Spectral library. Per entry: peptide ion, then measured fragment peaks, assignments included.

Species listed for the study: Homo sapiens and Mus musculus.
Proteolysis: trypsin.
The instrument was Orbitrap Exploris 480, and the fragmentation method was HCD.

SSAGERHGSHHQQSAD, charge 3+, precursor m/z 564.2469
m/z: 1171.690, i: 185; m/z: 1006.447, i: 366, assignment: b(10); m/z: 832.388, i: 121; m/z: 758.835, i: 219, assignment: y(14)++; m/z: 749.822, i: 119, assignment: y(14)-H2O++
m/z: 743.826, i: 115, assignment: b(14)++; m/z: 737.335, i: 127; m/z: 734.823, i: 226, assignment: b(14)-H2O++; m/z: 730.325, i: 106; m/z: 726.311, i: 123
m/z: 723.321, i: 171, assignment: y(13)++; m/z: 714.318, i: 93, assignment: y(13)-H2O++; m/z: 700.313, i: 288, assignment: b(13)++; m/z: 691.312, i: 230, assignment: b(13)-H2O++; m/z: 686.316, i: 163
m/z: 683.313, i: 120; m/z: 669.330, i: 98; m/z: 657.295, i: 140; m/z: 656.802, i: 280; m/z: 648.290, i: 216
m/z: 647.797, i: 344; m/z: 645.304, i: 114; m/z: 642.799, i: 144; m/z: 639.285, i: 119; m/z: 636.283, i: 434, assignment: b(12)++
m/z: 621.276, i: 130, assignment: y(11)-H2O++; m/z: 612.277, i: 273; m/z: 592.768, i: 96; m/z: 588.271, i: 120, assignment: b(6); m/z: 581.273, i: 115
m/z: 575.249, i: 102; m/z: 572.256, i: 327, assignment: b(11)++; m/z: 558.262, i: 392; m/z: 552.256, i: 110; m/z: 550.246, i: 96
m/z: 549.253, i: 254; m/z: 513.734, i: 100; m/z: 503.726, i: 169, assignment: b(10)++; m/z: 496.222, i: 121; m/z: 490.219, i: 393, assignment: int SHHQ
m/z: 487.223, i: 111; m/z: 485.219, i: 128; m/z: 481.215, i: 167, assignment: int HQQS; m/z: 467.211, i: 164; m/z: 463.209, i: 95
m/z: 461.205, i: 115; m/z: 458.216, i: 89; m/z: 430.202, i: 145; m/z: 424.866, i: 113; m/z: 424.525, i: 103
m/z: 266.125, i: 120, assignment: int HQ; m/z: 228.393, i: 553; m/z: 228.361, i: 178; m/z: 228.099, i: 121, assignment: b(3)-H2O; m/z: 205.082, i: 210, assignment: y(2)
m/z: 195.088, i: 136, assignment: int HG; m/z: 175.071, i: 520, assignment: b(2); m/z: 159.077, i: 252, assignment: int SA; m/z: 157.061, i: 249, assignment: b(2)-H2O; m/z: 147.076, i: 999, assignment: a(2)
m/z: 134.045, i: 507, assignment: y(1); m/z: 131.082, i: 196, assignment: int SA-CO; m/z: 129.102, i: 137; m/z: 129.066, i: 405, assignment: int AG
Match confidence: high, 99%